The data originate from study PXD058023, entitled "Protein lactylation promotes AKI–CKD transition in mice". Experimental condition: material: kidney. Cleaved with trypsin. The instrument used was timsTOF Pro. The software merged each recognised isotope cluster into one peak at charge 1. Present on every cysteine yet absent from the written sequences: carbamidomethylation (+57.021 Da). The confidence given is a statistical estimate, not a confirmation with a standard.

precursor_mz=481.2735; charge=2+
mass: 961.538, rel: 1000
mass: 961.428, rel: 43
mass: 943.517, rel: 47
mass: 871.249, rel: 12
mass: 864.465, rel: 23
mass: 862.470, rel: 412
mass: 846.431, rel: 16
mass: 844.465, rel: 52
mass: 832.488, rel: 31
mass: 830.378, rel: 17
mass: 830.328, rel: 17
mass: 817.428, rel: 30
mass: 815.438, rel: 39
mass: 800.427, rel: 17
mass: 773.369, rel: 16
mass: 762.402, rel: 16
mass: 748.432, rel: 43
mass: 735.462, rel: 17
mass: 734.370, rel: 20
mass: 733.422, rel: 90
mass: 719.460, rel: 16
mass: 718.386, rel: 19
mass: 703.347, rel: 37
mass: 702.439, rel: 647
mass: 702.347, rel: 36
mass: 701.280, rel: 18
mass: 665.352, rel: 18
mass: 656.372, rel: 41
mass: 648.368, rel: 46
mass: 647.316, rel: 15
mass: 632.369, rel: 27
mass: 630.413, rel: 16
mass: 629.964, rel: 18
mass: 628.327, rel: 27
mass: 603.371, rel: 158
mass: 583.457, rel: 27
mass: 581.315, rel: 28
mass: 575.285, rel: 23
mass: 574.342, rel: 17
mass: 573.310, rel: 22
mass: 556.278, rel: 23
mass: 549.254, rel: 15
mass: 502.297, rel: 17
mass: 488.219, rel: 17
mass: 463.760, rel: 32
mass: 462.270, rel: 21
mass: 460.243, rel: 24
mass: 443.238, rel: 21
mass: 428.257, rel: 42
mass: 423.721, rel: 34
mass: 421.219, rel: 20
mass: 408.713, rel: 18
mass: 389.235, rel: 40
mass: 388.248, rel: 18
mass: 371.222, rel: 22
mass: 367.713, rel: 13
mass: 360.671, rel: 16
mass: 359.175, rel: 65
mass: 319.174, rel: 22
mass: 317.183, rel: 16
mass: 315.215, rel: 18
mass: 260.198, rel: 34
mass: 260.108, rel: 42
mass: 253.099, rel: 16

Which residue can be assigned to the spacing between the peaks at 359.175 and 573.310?
That is a gap of 214.135, so it matches lysine (K) with hydroxyisobutyrylation (residue mass 214.132).

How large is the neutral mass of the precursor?
The m/z less the proton mass (1.00728), all multiplied by 2, is 960.532 Da.

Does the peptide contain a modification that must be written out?
Yes. What should be reported: hydroxyisobutyrylation on K4.

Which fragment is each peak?
260.108	b2
260.198	y2
359.175	b3
371.222	y3-H2O
389.235	y3
556.278	b4-NH3
573.310	b4
603.371	y4
702.347	b5
702.439	y5
815.438	b6
844.465	y6-H2O
862.470	y6
961.538	precursor

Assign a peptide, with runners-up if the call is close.
VCVK(+86.04)EIK
Posterior probability: 90%

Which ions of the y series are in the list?
y2, y3, y4, y5 and y6.

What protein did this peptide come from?
Lon protease homolog 2, peroxisomal (Lonp2, Q9DBN5), residues 289 to 295.